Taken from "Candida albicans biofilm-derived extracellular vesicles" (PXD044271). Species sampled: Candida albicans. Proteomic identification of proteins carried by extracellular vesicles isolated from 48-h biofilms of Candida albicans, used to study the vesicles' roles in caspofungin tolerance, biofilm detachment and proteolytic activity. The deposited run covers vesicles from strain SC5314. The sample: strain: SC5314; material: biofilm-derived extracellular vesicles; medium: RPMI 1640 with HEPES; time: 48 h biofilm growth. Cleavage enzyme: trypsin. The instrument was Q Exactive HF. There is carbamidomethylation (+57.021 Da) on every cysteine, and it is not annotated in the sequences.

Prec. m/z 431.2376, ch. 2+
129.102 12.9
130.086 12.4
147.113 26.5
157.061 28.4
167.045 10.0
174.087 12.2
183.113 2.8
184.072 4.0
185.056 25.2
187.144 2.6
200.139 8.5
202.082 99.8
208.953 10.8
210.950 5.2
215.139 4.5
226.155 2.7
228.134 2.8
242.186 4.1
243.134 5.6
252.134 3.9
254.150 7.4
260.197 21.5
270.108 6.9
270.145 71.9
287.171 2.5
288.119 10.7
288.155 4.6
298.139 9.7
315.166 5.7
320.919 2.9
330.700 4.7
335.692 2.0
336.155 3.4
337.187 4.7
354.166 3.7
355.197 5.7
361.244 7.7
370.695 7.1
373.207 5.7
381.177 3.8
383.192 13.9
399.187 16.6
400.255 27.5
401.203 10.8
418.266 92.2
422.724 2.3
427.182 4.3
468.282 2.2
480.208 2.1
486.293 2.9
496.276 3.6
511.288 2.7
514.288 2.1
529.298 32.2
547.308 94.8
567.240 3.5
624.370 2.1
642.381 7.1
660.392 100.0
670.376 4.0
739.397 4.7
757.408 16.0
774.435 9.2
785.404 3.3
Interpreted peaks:
147.113	y_1 +K
260.197	y_2 +I
361.244	y_3 +T
418.266	y_4 +G
547.308	y_5 +E
660.392	y_6 +I
330.700	y_6^2
774.435	y_7 +N
202.082	b_2 +SN
315.166	b_3 +I
129.102	y_1-H2O
130.086	y_1-NH3
242.186	y_2-H2O
400.255	y_4-H2O
529.298	y_5-H2O
642.381	y_6-H2O
757.408	y_7-NH3
184.072	b_2-H2O
185.056	b_2-NH3
298.139	b_3-NH3
427.182	b_4-NH3
174.087	a_2
287.171	a_3
422.724	prec-NH3^2
187.144	internal TI-CO
200.139	internal NI-CO
215.139	internal TI
228.134	internal NI
243.134	internal IE
270.108	internal EGT-H2O
288.119	internal EGT
401.203	internal IEGT
Candidate peptides: {"SNIEGTIK": 0.99}
Elemental formula: C36H64N10O14 | Calculated mass: 860.4603 Da | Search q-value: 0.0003 | Organism: Candida albicans | Residues the ladder does not order: none